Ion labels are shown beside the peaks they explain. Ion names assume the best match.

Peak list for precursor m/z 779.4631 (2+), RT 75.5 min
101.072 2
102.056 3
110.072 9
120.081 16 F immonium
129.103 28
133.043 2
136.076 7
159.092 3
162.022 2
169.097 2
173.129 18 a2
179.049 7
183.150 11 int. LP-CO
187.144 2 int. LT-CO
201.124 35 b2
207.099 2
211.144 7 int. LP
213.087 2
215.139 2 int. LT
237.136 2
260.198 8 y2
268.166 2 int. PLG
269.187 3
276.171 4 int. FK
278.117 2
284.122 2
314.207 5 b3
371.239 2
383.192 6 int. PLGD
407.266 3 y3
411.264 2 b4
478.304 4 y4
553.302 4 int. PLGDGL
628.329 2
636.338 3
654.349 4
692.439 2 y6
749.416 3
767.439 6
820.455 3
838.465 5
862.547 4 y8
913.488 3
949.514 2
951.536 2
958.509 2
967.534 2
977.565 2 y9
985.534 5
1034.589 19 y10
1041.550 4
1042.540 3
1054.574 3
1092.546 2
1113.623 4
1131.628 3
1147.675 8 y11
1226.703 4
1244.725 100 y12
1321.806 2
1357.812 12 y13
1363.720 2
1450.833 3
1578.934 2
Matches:
1. SLLPLGDGLTLAFKI - confident, 99%
PTMs: none
Elemental formula: C74H124N16O20
Monoisotopic mass: 1556.9178 Da
Error: -3.9 ppm
Explained intensity: 65%
Bonds covered: 10 of 14
Protein: Catechol O-methyltransferase domain-containing protein 1 (COMTD1, Q86VU5)
Position in protein: 248-262
Taxon: Homo sapiens
Residues the ladder does not order: S1-L2, G8-L9, T10-L11, K14-I15

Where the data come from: Origin (species): Homo sapiens. Sample details: material: jejunum biopsy tissue; extract: peptides, guanidine HCl homogenate, acetonitrile precipitation, HLB solid phase extraction, reduced and alkylated. The experiment did not involve protease digestion of the sample. Measured on Q Exactive.